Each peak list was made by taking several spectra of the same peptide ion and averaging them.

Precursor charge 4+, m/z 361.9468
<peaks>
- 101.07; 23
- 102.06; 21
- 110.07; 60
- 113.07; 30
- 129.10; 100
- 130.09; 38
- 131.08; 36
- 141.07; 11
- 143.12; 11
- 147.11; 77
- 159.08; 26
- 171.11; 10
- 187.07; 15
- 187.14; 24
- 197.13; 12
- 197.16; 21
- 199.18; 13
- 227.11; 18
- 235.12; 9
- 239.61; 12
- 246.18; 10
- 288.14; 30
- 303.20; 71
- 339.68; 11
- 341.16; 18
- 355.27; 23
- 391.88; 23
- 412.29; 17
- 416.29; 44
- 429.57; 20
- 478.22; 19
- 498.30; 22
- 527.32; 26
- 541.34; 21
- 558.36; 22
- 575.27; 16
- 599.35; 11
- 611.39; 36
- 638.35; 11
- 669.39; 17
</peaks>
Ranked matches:
* GTLIRLDTPHNHA [0.99]
Mods: none
Residues the ladder does not order: G1-T2, I4-T8, H12-A13
Assignments: {"y2 +HA": 227.11, "y3 +N": 341.16, "y4 +H": 478.22, "y4++": 239.61, "y5 +P": 575.27, "y5++": 288.14, "y10+++": 391.88, "y11+++ +L": 429.57, "b2 +GT": 159.08, "b2-H2O": 141.07, "a2": 131.08, "internal-IRLD": 498.30, "imm H": 110.07}

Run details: Organism(s): Escherichia coli. Fragmentation mode: HCD.